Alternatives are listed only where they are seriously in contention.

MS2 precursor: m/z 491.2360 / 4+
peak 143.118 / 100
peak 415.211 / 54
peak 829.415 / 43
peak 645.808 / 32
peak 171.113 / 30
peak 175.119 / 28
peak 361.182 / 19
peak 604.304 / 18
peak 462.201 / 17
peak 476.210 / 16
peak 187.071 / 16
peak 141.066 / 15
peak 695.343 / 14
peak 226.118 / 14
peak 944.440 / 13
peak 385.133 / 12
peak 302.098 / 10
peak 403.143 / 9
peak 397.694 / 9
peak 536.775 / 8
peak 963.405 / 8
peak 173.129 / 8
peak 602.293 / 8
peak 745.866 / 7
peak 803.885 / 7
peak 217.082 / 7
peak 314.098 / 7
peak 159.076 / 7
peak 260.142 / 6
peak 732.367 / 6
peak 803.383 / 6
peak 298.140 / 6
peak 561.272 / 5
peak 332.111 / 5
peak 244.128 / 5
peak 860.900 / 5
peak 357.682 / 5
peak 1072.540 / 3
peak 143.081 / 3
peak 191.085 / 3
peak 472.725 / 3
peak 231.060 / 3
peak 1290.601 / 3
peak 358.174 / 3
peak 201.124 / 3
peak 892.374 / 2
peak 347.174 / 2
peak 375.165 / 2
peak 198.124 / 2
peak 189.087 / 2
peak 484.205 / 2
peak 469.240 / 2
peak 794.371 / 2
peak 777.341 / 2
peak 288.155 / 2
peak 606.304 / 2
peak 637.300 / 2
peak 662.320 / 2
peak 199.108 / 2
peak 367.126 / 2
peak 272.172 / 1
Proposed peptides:
1. AVADDTVSMKDPQKDADR (99%)
Modified residues: none
Formula: C79H132N24O32S
Calculated mass: 1960.9160 Da
Share of listed intensity explained: 88%
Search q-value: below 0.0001
From protein: Ubiquinol-cytochrome c reductase iron-sulfur subunit (CCNA_00505, A0A0H3C5K1)
Taxon: Caulobacter vibrioides
Neutral mass: 1960.915 Da
Residues the ladder does not order: A1-V2, A16-D17
Ion assignments: 175.119 is y1, 361.182 is y3, 476.210 is y4, 604.304 is y5, 732.367 is y6, 829.415 is y7, 415.211 is y7(2+), 944.440 is y8, 472.725 is y8(2+), 1072.540 is y9, 536.775 is y9(2+), 602.293 is y10(2+), 1290.601 is y11, 645.808 is y11(2+), 695.343 is y12(2+), 745.866 is y13(2+), 803.383 is y14(2+), 860.900 is y15(2+), 171.113 is b2, 357.682 is y6-H2O(2+), 358.174 is y6-NH3(2+), 637.300 is y11-NH3(2+), 794.371 is y14-H2O(2+), 143.118 is a2, 159.076 is internal AD-CO, 173.129 is internal TV-CO, 187.071 is internal AD, 189.087 is internal DT-CO, 198.124 is internal PQ-CO, 201.124 is internal TV, 217.082 is internal DT, 226.118 is internal PQ, 231.060 is internal DD, 244.128 is internal KD, 260.142 is internal MK, 288.155 is internal TVS, 302.098 is internal ADD, 314.098 is internal DDT-H2O, 332.111 is internal DDT, 347.174 is internal SMK, 403.143 is internal ADDT, 462.201 is internal SMKD, 469.240 is internal KDPQ, 803.885 is y14(2+) 13C

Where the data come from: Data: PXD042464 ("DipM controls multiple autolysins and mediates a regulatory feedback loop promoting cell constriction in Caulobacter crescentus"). In terms of species, the sample is from Caulobacter vibrioides. Sample conditions: strain: NA1000 derivative; material: cells; extract: anti-FLAG co-immunoprecipitation after formaldehyde crosslinking. Proteins were subjected to digestion with trypsin. Which instrument and fragmentation? Q Exactive Plus and HCD.